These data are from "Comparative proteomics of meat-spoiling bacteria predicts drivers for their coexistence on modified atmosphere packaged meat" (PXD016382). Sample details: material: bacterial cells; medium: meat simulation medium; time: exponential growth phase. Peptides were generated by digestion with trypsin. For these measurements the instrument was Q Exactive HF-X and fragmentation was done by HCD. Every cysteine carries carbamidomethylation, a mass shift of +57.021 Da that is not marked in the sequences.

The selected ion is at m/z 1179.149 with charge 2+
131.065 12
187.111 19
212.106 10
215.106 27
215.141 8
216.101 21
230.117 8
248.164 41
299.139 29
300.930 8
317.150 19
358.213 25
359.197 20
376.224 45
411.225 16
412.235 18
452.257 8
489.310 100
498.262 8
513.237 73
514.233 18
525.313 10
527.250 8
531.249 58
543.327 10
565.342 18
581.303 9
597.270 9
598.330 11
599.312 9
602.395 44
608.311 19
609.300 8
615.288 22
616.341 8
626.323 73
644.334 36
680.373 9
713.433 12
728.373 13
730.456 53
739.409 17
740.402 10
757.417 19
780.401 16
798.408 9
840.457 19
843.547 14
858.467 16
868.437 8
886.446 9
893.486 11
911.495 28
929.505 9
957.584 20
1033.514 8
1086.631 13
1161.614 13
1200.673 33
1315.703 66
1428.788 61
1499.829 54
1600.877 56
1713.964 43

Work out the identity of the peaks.
* 248.164 = y2 +TK
* 376.224 = y3 +Q
* 489.310 = y4 +L
* 602.395 = y5 +I
* 730.456 = y6 +Q
* 843.547 = y7 +I
* 957.584 = y8 +N
* 1086.631 = y9 +E
* 1200.673 = y10 +N
* 1315.703 = y11 +D
* 1428.788 = y12 +L
* 1499.829 = y13 +A
* 1600.877 = y14 +T
* 1713.964 = y15 +L
* 215.106 = b2 +DV
* 531.249 = b5 +SQT
* 644.334 = b6 +I
* 757.417 = b7 +L
* 858.467 = b8 +T
* 929.505 = b9 +A
* 358.213 = y3-H2O
* 359.197 = y3-NH3
* 713.433 = y6-NH3
* 513.237 = b5-H2O
* 626.323 = b6-H2O
* 739.409 = b7-H2O
* 840.457 = b8-H2O
* 911.495 = b9-H2O
* 187.111 = a2
* 616.341 = a6
* 212.106 = QT-H2O internal
* 215.141 = TI internal
* 216.101 = SQ internal
* 230.117 = QT internal
* 299.139 = SQT-H2O internal
* 317.150 = SQT internal

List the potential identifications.
DVSQTILTALDNENIQILQTK (99%)